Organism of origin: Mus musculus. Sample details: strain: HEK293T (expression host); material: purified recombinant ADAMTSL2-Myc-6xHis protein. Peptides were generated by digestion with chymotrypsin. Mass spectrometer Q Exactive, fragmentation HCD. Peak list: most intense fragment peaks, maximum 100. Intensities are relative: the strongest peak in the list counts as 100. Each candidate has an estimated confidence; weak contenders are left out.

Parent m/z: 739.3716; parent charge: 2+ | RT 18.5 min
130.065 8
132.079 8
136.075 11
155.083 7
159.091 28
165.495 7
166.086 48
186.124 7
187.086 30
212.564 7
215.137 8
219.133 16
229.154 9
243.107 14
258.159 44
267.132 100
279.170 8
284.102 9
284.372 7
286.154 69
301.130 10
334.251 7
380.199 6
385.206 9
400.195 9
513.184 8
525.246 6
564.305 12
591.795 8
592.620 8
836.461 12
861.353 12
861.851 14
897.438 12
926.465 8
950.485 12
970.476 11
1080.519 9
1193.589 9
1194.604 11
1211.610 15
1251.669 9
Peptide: VWNQNGKSPSITF, probability 99%
Mods: none; Formula: C67H100N18O20; Calculated monoisotopic mass: 1476.7361 Da; Precursor error: -5.1 ppm; Matched intensity: 61%; Cleavages seen: 6 of 12; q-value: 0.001; Protein match: ADAMTS-like protein 2 (Adamtsl2, Q7TSK7); Position in protein: 314-326; Protein's organism: Mus musculus; Measured neutral mass: 1476.729 Da; Termini: one end was not made by the enzyme
Assignments:
  166.086 y1
  267.132 y2
  564.305 y5
  950.485 y9
  286.154 b2
  400.195 b3
  1211.610 b11
  1080.519 b10-18
  1193.589 b11-18
  258.159 a2
  186.124 int GK
  215.137 int IT
  243.107 int NQ
  301.130 int WN
  385.206 int SPSI
  159.091 imm(W)